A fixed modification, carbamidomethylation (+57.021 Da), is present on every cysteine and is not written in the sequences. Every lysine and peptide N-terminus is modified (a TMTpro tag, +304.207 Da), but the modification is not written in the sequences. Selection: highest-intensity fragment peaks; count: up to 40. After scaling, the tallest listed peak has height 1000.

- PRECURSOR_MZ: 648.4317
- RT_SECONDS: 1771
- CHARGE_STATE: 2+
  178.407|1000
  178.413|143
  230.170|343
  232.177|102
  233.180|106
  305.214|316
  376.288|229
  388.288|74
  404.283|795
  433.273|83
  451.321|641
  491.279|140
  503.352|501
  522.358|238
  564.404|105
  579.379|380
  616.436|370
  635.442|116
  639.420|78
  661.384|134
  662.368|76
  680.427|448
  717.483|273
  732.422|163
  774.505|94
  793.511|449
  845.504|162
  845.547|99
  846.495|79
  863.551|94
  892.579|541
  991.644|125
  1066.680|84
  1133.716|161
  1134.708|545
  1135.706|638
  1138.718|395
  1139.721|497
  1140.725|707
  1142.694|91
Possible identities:
1) VVLTGAK: near certain
PTMs: only the fixed ones
Elemental formula: C47[13C]14H108N10[15N]4O15
Calculated mass: 1294.8470 Da
Precursor error: +1.4 ppm
Share of listed intensity explained: 47%
Backbone bonds with an ion: 6 of 6
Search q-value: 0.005
Observed mass: 1294.849 Da
Fragment ions: 305.214 cleaved tag; 376.288 a1; 404.283 b1; 451.321 y1; 503.352 b2; 522.358 y2; 579.379 y3; 616.436 b3; 639.420 p-H2O++; 680.427 y4; 717.483 b4; 774.505 b5; 793.511 y5; 845.547 b6; 892.579 y6

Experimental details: In terms of species, the sample is from Homo sapiens. Experimental condition: strain: HCT116; material: cell lysate; extract: soluble fraction after 48-58 °C heat gradient; multiplexed treatments: water control, O-acetyl-ADP-ribose, ADP-ribose, nicotinamide, NAD, AMP (1 mM each). enzyme=trypsin. Acquisition: HCD on Orbitrap Fusion Lumos.